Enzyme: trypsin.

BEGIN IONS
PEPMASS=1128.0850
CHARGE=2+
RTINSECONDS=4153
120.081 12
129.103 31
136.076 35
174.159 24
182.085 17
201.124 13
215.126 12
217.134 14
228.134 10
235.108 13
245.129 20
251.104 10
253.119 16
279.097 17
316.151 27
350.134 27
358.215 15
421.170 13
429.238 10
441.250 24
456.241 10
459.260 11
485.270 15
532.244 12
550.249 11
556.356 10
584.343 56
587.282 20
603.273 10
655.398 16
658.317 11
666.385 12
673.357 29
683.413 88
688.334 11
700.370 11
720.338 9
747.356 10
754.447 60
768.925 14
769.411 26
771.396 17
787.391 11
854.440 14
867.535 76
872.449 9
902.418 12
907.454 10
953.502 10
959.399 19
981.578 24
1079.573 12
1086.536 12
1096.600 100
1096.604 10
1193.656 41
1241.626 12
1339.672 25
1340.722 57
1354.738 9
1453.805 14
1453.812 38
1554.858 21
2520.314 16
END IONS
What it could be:
* KNIEVVAINDPFITVDYAAY	almost certain
Elemental formula: C105H159N23O32
Theoretical neutral mass: 2254.1522 Da
Precursor error: +1.5 ppm
Matched intensity: 67%
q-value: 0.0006
Precursor neutral mass: 2254.155 Da
Residues whose order the peaks leave open: K1-E4, V15-A18
What each peak is: b10 at 1096.600; b6 at 683.413; b8 at 867.535; b7 at 754.447; b12 at 1340.722; b5 at 584.343; b11 at 1193.656; Imm-Y at 136.076; int PFITVD at 673.357; int DYA at 350.134; int TVD at 316.151; b14-NH3 2+ at 769.411; b9 at 981.578; b14 at 1554.858; int PF at 245.129; y1 at 182.085; int DY at 279.097; y2 at 253.119; int PFI at 358.215; b4 at 485.270; int PF-CO at 217.134; b13 at 1453.805; b14-H2O 2+ at 768.925; int TV at 201.124; y2-H2O at 235.108; int DYAA at 421.170; b6-NH3 at 666.385; b10-NH3 at 1079.573; Imm-F at 120.081; int PFIT at 459.260; int NI at 228.134; int ITVD at 429.238; int DY-CO at 251.104